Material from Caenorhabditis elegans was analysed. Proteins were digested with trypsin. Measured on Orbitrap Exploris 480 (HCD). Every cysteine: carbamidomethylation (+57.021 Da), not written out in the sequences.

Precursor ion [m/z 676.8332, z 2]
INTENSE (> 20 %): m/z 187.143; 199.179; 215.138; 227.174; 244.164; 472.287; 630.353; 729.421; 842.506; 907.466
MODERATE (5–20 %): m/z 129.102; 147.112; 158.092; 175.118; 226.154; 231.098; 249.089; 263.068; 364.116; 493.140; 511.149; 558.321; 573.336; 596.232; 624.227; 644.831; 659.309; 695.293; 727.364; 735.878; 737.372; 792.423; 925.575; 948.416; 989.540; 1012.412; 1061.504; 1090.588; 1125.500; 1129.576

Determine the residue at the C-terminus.
Arginine [R].

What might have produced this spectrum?
M[+15.9949]DTM[+15.9949]IVGTPLSR
Conf.: almost certain

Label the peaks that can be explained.
158.092 [y1-NH3] | 175.118 [y1] | 263.068 [b2] | 364.116 [b3] | 472.287 [y4] | 493.140 [b4-H2O] | 511.149 [b4] | 573.336 [y5] | 630.353 [y6] | 644.831 [precursor-CH4SO(2+)] | 729.421 [y7] | 842.506 [y8] | 989.540 [y9] | 1090.588 [y10]

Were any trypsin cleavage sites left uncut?
It has none.

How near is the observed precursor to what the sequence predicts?
Error in ppm: +3.2 (calculated m/z 676.8311).

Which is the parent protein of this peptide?
Zygote defective protein 9 (zyg-9, G5EEM5), residues 1366 to 1377.

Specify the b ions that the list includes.
b2, b3 and b4.